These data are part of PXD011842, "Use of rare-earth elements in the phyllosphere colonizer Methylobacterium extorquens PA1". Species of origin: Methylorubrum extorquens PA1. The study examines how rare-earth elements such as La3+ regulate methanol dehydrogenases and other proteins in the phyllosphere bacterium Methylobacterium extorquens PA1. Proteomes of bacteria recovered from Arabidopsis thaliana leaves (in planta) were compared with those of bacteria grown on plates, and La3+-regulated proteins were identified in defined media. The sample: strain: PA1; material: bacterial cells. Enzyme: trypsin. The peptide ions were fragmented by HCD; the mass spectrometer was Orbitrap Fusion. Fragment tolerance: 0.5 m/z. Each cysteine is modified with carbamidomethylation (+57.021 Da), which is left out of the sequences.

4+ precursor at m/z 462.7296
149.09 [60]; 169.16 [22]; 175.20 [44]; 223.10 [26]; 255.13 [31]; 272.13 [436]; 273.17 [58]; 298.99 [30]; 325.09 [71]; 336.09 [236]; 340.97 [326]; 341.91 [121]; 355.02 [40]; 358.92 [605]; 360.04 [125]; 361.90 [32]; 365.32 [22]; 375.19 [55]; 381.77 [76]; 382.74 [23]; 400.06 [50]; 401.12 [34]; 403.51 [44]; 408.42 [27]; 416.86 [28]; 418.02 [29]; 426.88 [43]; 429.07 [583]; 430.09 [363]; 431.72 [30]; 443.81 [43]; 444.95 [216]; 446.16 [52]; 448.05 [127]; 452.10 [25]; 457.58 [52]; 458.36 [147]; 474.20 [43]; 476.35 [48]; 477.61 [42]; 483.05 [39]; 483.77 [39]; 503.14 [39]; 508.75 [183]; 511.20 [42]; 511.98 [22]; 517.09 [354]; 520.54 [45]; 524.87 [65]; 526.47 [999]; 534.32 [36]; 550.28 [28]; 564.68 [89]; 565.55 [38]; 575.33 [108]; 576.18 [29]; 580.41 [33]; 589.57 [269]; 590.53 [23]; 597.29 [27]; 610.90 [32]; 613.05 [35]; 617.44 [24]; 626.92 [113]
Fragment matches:
169.16  b2
175.20  y1
272.13  y2
325.09  b3
336.09  y6²⁺
508.75  y16³⁺
526.47  b17³⁺
575.33  b7-H2O
589.57  b13²⁺
Putative IDs:
1) [Gln->pyro-Glu]-QGRPGGGRGQGGEGRGEPR, confident
Calculated monoisotopic mass: 1846.8895 Da
Intensity explained: 33%
Bonds covered: 5 of 18
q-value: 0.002
Protein match: DEAD-box ATP-dependent RNA helicase RhpA (Mchl_2794, B7KPP7)
Residues: 408-426
Observed mass: 1846.889 Da
Order taken from the database: Q1-G2, P4-E13, G14-E17